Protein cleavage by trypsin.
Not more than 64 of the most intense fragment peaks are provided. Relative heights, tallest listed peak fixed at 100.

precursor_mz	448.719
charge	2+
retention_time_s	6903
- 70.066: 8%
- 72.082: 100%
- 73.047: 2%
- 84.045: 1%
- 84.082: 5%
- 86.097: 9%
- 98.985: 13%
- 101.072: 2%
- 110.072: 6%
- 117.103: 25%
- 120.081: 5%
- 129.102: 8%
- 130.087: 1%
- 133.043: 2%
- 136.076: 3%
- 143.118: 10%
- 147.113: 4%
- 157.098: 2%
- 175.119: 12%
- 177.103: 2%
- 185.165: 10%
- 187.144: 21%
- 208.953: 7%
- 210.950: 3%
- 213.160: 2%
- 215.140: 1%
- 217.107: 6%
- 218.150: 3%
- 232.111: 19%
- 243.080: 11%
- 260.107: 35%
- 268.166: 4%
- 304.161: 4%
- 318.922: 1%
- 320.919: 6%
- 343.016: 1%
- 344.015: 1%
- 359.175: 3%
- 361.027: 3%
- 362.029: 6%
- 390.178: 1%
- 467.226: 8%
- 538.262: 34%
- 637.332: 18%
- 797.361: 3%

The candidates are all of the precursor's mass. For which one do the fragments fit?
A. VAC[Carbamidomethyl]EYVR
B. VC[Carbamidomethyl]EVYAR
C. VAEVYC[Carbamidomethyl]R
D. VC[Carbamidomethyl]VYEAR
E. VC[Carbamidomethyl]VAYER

E fits best. Looking at matched b and y ions, we get 2 for A, 4 for B, 2 for C, 6 for D and 8 for E.

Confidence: almost certain
Annotated peaks: y1+ (175.119); y2+ (304.161); y3+ (467.226); y4+ (538.262); y5+ (637.332); y6+ (797.361); b2+ (260.107); b3+ (359.175); y6-H2O++ (390.178); a2+ (232.111); imm(V) (72.082); imm(E-H2O) (84.045); imm(C(cam)) (133.043); imm(Y) (136.076)